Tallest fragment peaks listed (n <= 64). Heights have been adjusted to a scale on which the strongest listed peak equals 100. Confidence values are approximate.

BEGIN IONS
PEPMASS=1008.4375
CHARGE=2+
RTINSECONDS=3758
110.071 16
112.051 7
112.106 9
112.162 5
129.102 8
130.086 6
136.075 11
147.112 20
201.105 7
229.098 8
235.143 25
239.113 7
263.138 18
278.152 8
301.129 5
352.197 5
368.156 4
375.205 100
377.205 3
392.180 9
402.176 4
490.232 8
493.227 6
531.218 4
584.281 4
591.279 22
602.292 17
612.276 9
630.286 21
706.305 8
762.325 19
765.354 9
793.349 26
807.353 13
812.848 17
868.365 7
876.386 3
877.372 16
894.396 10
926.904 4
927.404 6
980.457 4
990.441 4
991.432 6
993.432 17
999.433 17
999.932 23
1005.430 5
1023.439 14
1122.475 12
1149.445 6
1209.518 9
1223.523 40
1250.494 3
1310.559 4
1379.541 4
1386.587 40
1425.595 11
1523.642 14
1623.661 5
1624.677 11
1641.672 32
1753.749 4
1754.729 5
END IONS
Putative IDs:
  YVETHYTEWTDTDPMK - 0.99
PTMs: none; Molecular formula: C90H126N20O31S; Explained intensity: 90%; Backbone bonds with an ion: 15 of 15
Fragment annotation: y1 = 147.112, y2 = 278.152, y3 = 375.205, y4 = 490.232, y5 = 591.279, y6 = 706.305, y7 = 807.353, y8 = 993.432, y9 = 1122.475, y10 = 1223.523, y11 = 1386.587, y12 = 1523.642, y12^2 = 762.325, y13 = 1624.677, y13^2 = 812.848, y14^2 = 877.372, y15^2 = 926.904, b2 = 263.138, b3 = 392.180, b4 = 493.227, b5 = 630.286, b6 = 793.349, b7 = 894.396, b8 = 1023.439, b9 = 1209.518, b10 = 1310.559, b11 = 1425.595, b13 = 1641.672, y1-H2O = 129.102, y1-NH3 = 130.086, y14-H2O^2 = 868.365, b7-H2O = 876.386, b8-H2O = 1005.430, b13-H2O = 1623.661, a2 = 235.143, a5 = 602.292, a6 = 765.354, precursor-H2O^2 = 999.433, internal PM-CO = 201.105, internal PM = 229.098, internal TH = 239.113, internal HY = 301.129, internal ETH = 368.156, internal THY = 402.176, internal ETHY = 531.218, immonium H = 110.071, immonium Y = 136.075, y15^2 isotope = 927.404, precursor-H2O^2 isotope = 999.932

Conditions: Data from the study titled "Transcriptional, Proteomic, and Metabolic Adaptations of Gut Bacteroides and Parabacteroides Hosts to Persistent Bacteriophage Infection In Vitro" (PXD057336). Peptides were produced with trypsin as the protease. Fragmentation was carried out by HCD, with Orbitrap Exploris 480 as the instrument.